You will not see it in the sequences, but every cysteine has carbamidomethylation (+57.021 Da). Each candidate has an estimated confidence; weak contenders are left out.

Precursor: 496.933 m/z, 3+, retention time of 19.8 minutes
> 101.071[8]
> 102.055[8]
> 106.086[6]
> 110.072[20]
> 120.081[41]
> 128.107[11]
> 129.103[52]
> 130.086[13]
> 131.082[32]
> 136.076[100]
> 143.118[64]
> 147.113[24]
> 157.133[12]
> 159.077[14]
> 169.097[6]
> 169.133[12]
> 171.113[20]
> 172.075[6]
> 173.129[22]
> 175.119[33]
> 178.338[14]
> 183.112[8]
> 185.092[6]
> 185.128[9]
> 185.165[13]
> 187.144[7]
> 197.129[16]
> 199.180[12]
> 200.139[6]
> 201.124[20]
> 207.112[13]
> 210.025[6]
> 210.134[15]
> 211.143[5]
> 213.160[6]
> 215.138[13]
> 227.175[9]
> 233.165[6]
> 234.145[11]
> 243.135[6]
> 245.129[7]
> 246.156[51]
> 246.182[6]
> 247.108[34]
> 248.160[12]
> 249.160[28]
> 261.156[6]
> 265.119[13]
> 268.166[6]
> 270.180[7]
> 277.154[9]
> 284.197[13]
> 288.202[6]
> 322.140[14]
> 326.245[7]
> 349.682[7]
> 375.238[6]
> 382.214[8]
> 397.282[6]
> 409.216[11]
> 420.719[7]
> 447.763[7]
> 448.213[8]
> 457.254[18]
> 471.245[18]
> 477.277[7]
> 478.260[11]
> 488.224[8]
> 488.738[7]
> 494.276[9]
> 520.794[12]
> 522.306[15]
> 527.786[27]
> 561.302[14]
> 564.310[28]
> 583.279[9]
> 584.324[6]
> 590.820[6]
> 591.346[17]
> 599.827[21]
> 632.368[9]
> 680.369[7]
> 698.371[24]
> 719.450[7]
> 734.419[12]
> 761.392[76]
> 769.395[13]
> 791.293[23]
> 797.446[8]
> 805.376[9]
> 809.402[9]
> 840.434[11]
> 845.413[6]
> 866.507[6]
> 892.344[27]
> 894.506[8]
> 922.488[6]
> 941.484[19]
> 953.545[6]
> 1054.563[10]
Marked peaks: 175.119 is y1 | 246.156 is y2 | 448.213 is y4 | 561.302 is y5 | 698.371 is y6 | 349.682 is y6++ | 769.395 is y7 | 840.434 is y8 | 420.719 is y8++ | 941.484 is y9 | 471.245 is y9++ | 1054.563 is y10 | 527.786 is y10++ | 584.324 is y11++ | 159.077 is b2 | 322.140 is b3 | 131.082 is a2 | 110.072 is imm. H | 136.076 is imm. Y
Leading candidate: SAYILTAAHLSDAR (very strong, 99%)
PTMs: none | Calculated mass: 1487.7732 Da | Bond coverage: 11 of 13 | Protein: Aspartate carbamoyltransferase catalytic subunit (pyrB, Q9KP66) | Position in protein: 246-259 | Species: Vibrio cholerae | Observed mass: 1487.777 Da

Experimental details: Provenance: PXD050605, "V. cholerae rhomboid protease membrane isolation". Source organism: Vibrio cholerae O1 biovar El Tor str. N16961. Recorded for this sample: strain: N16961; material: membrane fraction; fraction: gel band 10. Cleaved with trypsin. Which instrument? Orbitrap Fusion Lumos.